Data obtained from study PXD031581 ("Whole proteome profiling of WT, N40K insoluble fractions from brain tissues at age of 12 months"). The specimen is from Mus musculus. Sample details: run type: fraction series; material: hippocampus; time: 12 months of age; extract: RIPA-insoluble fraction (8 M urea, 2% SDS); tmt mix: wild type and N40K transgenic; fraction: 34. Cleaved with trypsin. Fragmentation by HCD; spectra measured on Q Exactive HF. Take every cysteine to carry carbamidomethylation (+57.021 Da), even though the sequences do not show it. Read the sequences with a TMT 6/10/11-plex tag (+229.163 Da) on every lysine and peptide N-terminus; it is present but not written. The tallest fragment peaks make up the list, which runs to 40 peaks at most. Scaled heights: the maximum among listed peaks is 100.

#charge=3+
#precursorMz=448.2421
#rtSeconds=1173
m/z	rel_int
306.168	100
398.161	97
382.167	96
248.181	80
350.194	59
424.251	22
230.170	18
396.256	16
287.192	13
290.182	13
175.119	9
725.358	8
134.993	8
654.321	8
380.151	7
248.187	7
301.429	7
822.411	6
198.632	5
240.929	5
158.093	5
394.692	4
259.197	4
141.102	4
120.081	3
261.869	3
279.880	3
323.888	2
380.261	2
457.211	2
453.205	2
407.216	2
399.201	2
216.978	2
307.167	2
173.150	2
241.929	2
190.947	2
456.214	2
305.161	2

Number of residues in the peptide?
Residue count: 11.

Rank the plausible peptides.
GHPPASGTSFR [99%]

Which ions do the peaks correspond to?
y1 175.12, y6 654.32, y7 725.36, y8 822.41, b1 287.19, b2 424.25, y1-NH3 158.09, y2-NH3 305.16, a1 259.20, a2 396.26, imm F 120.08, whole tag 230.17

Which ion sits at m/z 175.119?
m/z 175.119 is y1: the last residue (R), charge 1+.

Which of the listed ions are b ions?
b1 and b2.

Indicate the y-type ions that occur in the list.
y1, y6, y7 and y8.